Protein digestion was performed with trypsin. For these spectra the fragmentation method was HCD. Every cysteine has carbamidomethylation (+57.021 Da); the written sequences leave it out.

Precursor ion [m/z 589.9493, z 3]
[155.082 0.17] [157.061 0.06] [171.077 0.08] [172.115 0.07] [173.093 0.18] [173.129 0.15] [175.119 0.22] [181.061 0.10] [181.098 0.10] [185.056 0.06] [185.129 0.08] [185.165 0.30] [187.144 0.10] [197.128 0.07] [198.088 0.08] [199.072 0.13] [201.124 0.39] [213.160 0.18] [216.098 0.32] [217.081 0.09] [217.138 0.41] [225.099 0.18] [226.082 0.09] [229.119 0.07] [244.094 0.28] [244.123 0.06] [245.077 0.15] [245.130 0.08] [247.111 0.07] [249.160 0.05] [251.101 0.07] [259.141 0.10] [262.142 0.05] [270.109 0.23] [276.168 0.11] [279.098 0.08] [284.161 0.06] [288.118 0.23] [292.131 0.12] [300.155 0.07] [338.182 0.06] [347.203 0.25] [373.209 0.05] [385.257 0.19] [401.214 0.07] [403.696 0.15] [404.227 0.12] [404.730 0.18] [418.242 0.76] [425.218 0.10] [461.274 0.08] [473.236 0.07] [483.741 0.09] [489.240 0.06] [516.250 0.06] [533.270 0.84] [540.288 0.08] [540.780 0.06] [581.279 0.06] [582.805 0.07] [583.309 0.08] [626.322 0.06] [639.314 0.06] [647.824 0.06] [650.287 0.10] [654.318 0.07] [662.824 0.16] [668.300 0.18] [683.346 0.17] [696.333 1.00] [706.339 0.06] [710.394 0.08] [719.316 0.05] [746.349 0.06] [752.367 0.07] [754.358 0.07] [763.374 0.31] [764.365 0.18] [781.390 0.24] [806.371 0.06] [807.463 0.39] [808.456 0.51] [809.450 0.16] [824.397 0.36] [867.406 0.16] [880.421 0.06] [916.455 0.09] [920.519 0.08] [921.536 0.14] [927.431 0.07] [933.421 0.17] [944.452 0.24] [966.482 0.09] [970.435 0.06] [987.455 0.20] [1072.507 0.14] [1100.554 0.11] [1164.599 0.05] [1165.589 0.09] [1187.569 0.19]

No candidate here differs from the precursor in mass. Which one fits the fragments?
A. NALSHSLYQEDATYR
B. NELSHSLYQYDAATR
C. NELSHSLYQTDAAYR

B, that is, NELSHSLYQYDAATR.

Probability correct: 99%
Ions assigned: {"155.082": "AT-H2O internal", "173.093": "AT internal", "173.129": "LS-CO internal", "175.119": "y1", "201.124": "LS internal", "216.098": "a2", "225.099": "SH internal", "226.082": "b2-H2O", "244.094": "b2", "251.101": "YD-CO internal", "259.141": "y2-NH3", "276.168": "y2", "279.098": "YD internal", "292.131": "YQ internal", "338.182": "LSH internal", "347.203": "y3", "401.214": "y4-NH3", "403.696": "y7-H2O^2", "418.242": "y4", "425.218": "LSHS internal", "516.250": "y5-NH3", "533.270": "y5", "581.279": "b5", "650.287": "b6-H2O", "662.824": "y11^2", "668.300": "b6", "696.333": "y6", "706.339": "y12^2", "754.358": "y13-NH3^2", "763.374": "b7-H2O", "764.365": "b7-NH3", "781.390": "b7", "806.371": "y7-H2O", "824.397": "y7", "916.455": "a8", "927.431": "b8-NH3", "944.452": "b8", "970.435": "y8-NH3", "987.455": "y8", "1072.507": "b9", "1100.554": "y9", "1187.569": "y10"}